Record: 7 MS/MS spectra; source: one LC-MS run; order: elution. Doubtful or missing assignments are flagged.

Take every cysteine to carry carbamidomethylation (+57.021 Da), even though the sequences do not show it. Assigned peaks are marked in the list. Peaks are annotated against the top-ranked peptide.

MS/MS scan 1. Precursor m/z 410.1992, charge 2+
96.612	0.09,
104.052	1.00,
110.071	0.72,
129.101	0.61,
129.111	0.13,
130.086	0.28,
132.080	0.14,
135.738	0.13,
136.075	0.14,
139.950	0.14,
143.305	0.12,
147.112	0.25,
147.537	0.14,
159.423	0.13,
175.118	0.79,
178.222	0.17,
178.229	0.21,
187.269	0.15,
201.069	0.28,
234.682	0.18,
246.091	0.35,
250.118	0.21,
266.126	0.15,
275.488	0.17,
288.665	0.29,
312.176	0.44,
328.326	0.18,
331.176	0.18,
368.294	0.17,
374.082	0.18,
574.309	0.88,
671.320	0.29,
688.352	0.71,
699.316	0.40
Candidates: no confident match

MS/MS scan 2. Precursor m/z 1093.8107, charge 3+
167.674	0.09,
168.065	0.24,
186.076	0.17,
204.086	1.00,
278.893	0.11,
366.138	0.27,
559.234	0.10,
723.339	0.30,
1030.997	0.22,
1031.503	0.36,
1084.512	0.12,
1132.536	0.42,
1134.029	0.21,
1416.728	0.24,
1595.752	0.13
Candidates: not identified

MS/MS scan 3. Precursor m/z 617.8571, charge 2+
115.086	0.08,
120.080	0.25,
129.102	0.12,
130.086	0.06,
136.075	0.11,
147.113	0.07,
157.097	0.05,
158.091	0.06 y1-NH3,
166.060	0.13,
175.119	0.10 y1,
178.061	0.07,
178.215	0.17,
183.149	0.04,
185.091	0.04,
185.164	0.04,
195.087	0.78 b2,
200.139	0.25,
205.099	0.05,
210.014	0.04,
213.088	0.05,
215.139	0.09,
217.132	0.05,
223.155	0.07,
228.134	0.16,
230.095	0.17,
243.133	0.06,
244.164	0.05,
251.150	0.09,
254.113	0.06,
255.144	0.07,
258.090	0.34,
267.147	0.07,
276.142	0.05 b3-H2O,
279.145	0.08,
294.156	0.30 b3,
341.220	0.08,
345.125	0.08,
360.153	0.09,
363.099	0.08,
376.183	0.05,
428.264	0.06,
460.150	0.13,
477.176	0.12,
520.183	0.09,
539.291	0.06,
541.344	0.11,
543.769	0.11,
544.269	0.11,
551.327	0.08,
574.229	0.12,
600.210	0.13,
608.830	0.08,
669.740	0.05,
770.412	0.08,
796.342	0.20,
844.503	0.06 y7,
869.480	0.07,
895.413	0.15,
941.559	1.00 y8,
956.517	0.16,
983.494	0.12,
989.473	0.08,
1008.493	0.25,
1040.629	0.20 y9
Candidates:
  GHVPLALCVLR (moderate, 75%)

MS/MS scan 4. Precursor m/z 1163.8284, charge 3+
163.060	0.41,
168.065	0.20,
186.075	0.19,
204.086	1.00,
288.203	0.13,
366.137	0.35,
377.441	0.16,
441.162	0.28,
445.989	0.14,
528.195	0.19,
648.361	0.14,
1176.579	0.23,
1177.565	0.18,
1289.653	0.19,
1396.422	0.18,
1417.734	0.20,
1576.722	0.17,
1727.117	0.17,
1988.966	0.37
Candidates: no reliable match

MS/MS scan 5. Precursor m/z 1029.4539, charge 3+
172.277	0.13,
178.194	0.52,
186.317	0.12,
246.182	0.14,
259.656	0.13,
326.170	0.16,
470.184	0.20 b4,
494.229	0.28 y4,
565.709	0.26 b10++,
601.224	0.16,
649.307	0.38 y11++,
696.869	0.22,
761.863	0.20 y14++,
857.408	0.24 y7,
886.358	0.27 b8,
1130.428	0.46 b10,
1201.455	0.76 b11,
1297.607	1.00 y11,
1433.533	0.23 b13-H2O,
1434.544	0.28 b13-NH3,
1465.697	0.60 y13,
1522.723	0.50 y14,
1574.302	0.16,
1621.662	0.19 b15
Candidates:
  NSMHVDMADEAYSIGPAPSQQSYLSMEK (high, 90%)
Molecular formula: C130H200N34O47S3
Share of listed intensity explained: 77%

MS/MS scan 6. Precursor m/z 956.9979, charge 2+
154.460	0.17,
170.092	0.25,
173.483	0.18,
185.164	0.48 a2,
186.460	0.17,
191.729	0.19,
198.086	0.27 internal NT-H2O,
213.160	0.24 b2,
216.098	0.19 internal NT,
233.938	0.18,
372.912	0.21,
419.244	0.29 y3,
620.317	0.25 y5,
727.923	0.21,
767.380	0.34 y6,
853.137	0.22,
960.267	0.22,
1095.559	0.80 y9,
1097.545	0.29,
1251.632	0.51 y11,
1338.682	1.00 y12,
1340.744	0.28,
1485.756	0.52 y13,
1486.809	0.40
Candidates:
  LVNTFSGVTNLFSNPFR (very high, 99%)
Molecular formula: C88H133N23O25
Share of listed intensity explained: 62%

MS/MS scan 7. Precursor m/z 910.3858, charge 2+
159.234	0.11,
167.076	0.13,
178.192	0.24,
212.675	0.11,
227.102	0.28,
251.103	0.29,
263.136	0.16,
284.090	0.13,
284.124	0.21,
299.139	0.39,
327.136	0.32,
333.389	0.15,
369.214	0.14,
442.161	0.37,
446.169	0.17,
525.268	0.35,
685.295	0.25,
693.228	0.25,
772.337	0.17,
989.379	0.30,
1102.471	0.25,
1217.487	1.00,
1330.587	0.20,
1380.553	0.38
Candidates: unassigned

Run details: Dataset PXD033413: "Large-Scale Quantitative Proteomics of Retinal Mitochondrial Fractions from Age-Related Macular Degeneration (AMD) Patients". Sample from Homo sapiens. The peptides come from proteins digested with trypsin. The instrument used was Orbitrap Fusion Lumos.